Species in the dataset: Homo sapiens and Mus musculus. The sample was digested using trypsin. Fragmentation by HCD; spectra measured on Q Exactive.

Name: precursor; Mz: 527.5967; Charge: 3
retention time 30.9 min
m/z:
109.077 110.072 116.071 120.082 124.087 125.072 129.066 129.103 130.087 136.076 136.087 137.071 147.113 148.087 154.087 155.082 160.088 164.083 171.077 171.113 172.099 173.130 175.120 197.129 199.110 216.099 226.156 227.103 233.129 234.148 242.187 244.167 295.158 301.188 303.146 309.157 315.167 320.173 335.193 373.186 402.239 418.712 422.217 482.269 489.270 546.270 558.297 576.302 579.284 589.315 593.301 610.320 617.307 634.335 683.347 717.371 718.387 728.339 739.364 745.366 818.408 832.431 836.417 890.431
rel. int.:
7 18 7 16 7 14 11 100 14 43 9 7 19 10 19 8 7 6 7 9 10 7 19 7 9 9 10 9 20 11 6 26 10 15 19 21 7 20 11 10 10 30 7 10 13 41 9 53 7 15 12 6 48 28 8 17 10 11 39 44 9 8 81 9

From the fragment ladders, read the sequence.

Neutral mass 1579.768 Da (precursor m/z 527.5967, 3+).

In the y series, reading runs from the C-terminus and begins at water plus a proton (19.018):
y1 147.113: +128.095 = K
y2 244.167: +97.054 = P
y3 301.188: +57.021 = G
y4 402.239: +101.051 = T
y5 489.270: +87.031 = S
y6 576.302: +87.032 = S
y7 739.364: +163.062 = Y
y8 836.417: +97.053 = P
MH+ minus the last y ion: 744.36 = a gap (residues unknown)

b ladder from the N-terminus, baseline proton = 1.007:
b2 320.173: +319.166 = a gap that fits R + Y (order open)
b4 546.270: +226.097 = a gap that fits E + P (order open)
b5 617.307: +71.037 = A
b6 745.366: +128.059 = Q

Putting the steps together: <gap 319.166><gap 226.097>AQPYSSTGPK. This is not a full sequence.

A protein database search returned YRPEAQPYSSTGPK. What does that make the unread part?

Gap 319.166 -> YR (319.164)
Gap 226.097 -> PE (226.095)
Peptide mass: 1579.763 Da (calculated).

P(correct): 0.99
Ions assigned: 129.10 = y1-H2O+, 130.09 = y1-NH3+, 136.08 = immonium Y, 147.11 = y1+, 155.08 = int. GP, 199.11 = int. PE-CO, 226.16 = y2-H2O+, 227.10 = int. PE, 244.17 = y2+, 301.19 = y3+, 303.15 = b2-NH3+, 309.16 = b5++, 320.17 = b2+, 373.19 = b6++, 402.24 = y4+, 418.71 = y8++, 489.27 = y5+, 546.27 = b4+, 576.30 = y6+, 589.32 = a5+, 617.31 = b5+, 717.37 = a6+, 728.34 = b6-NH3+, 739.36 = y7+, 745.37 = b6+, 818.41 = y8-H2O+, 836.42 = y8+